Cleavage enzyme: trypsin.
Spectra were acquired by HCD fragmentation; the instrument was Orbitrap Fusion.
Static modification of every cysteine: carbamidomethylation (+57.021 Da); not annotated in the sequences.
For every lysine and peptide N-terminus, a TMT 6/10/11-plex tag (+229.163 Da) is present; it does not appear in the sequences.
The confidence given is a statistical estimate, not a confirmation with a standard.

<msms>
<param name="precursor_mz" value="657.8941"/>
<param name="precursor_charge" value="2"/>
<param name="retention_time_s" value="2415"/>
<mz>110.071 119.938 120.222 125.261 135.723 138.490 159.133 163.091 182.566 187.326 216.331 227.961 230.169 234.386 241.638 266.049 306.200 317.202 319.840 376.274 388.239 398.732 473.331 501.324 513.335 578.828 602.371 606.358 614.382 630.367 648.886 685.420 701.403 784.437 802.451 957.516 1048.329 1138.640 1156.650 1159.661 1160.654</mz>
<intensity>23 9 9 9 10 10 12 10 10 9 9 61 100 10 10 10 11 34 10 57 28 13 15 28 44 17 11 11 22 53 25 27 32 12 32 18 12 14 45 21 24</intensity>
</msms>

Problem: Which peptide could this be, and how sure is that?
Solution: SALEATHK
ID confidence: 99%

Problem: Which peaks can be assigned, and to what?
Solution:
ion	m/z
y1	376.274
y2	513.335
y3	614.382
y4	685.420
b1	317.202
b2	388.239
b3	501.324
b4	630.367
b5	701.403
b6	802.451
y5-H2O²⁺	398.732
b6-H2O	784.437
a3	473.331
a4	602.371
parent-H2O²⁺	648.886
imm. H	110.071
whole tag	230.169

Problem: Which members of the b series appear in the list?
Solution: b1, b2, b3, b4, b5 and b6.